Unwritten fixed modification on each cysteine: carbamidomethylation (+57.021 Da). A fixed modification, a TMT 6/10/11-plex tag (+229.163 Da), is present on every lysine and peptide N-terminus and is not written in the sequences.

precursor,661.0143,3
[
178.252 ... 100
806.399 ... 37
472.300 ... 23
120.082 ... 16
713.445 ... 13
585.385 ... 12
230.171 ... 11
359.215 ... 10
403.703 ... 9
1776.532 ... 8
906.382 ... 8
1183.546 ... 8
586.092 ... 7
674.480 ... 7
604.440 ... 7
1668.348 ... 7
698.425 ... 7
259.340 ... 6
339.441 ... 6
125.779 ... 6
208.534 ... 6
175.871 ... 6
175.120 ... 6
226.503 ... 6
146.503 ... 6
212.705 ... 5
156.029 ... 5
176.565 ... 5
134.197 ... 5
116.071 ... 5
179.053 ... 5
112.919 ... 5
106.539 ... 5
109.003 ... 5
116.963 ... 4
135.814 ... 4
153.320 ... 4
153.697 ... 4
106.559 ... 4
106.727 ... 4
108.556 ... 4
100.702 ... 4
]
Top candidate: ELIQNNSFPGGFSWR (90%)
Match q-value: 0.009 | Protein match: Carboxyl-terminal protease (Dhaf_4427, B8FVN0) | Taxon: Desulfitobacterium hafniense | Observed mass: 1980.021 Da | Order not shown by the fragments: N5-F8, P9-W14
Ions assigned:
- 806.40: y7
- 472.30: b2
- 120.08: imm F
- 713.45: b4
- 585.39: b3
- 230.17: tag ion
- 359.22: b1
- 403.70: y7++
- 175.12: y1

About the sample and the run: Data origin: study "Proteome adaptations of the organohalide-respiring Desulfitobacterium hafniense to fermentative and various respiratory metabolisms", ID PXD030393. Origin (species): Desulfitobacterium hafniense DCB-2. The protease here was trypsin. The mass spectrometer used was Orbitrap Fusion Lumos, with HCD as the fragmentation method.